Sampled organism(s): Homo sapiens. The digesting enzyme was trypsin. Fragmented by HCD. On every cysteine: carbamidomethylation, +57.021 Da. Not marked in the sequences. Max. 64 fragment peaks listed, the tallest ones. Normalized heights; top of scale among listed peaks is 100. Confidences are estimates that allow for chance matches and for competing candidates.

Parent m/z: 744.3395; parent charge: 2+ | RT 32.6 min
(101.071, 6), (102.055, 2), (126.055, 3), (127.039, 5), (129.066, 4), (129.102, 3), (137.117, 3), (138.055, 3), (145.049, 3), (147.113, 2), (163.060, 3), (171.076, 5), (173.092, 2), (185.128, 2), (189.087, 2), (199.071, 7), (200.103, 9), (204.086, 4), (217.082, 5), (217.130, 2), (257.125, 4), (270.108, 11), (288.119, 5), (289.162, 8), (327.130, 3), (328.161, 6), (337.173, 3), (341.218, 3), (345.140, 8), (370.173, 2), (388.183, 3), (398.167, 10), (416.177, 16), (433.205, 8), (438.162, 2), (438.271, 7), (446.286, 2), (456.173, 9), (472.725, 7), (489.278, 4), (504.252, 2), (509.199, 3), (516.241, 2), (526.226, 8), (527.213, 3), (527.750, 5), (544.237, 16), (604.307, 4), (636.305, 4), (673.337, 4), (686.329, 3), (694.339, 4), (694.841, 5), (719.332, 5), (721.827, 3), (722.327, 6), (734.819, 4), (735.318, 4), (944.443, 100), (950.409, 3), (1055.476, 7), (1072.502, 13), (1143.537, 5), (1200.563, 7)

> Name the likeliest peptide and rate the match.
1. N[Deamidated]TAGAQPQDDSIGGR (0.99)

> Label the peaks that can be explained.
289.162 y3, 489.278 y5, 604.307 y6, 719.332 y7, 944.443 y9, 472.725 y9++, 1072.502 y10, 1143.537 y11, 1200.563 y12, 636.305 y13++, 217.082 b2, 288.119 b3, 345.140 b4, 416.177 b5, 544.237 b6, 1055.476 y10-NH3, 527.750 y10-H2O++, 199.071 b2-H2O, 270.108 b3-H2O, 327.130 b4-H2O, 398.167 b5-H2O, 526.226 b6-H2O, 527.213 b6-NH3, 189.087 a2, 388.183 a5, 516.241 a6, 129.066 int(AG), 173.092 int(TA), 200.103 int(AQ), 257.125 int(GAQ), 328.161 int(AGAQ), 456.173 int(PQDD), 101.071 imm. Q

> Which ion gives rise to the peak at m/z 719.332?
Peak at m/z 719.332, assigned y7: the last 7 residues (DDSIGGR), charge 1+.

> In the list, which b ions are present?
b2, b3, b4, b5 and b6.

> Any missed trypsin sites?
Missed cleavages: none.

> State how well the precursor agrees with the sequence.
That is an error of -0.2 ppm, since the calculated m/z is 744.3397.